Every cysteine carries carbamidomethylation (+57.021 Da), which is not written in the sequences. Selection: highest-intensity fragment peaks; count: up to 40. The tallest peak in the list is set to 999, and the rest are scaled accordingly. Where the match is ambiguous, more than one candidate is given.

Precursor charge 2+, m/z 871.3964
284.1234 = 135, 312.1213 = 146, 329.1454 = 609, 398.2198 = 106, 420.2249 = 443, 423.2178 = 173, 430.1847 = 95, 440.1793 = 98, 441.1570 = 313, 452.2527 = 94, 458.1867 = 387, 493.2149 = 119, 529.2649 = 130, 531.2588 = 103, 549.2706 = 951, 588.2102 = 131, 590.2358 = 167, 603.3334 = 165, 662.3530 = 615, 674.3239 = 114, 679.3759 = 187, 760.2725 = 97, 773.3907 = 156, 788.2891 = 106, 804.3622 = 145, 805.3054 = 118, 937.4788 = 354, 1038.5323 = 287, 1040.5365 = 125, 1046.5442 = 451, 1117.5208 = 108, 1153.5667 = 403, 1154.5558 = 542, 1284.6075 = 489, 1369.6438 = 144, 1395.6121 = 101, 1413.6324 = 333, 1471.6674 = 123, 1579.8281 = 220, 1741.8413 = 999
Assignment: DNVEMDTFQIECLK - 99%
Chemical formula: C73H116N18O27S2; Precursor error: +4.8 ppm; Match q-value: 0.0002; Order taken from the database: D1-V3, F8-Q9, C12-K14
Annotated peaks: b_3-NH3 312.1213, b_3 329.1454, y_3 420.2249, b_4-H2O 440.1793, b_4-NH3 441.1570, b_4 458.1867, y_4-H2O 531.2588, y_4 549.2706, y_5 662.3530, y_6-NH3 773.3907, b_7-NH3 788.2891, b_7 805.3054, y_7 937.4788, y_8 1038.5323, y_9 1153.5667, y_10 1284.6075, y_11-H2O 1395.6121, y_11 1413.6324

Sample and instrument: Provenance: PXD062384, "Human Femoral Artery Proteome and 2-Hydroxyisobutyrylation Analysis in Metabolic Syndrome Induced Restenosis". The origin of the sample is Homo sapiens. Cleavage enzyme: trypsin. Spectra from timsTOF Pro. Where isotope peaks gave a fragment's charge, it was converted to its singly charged m/z.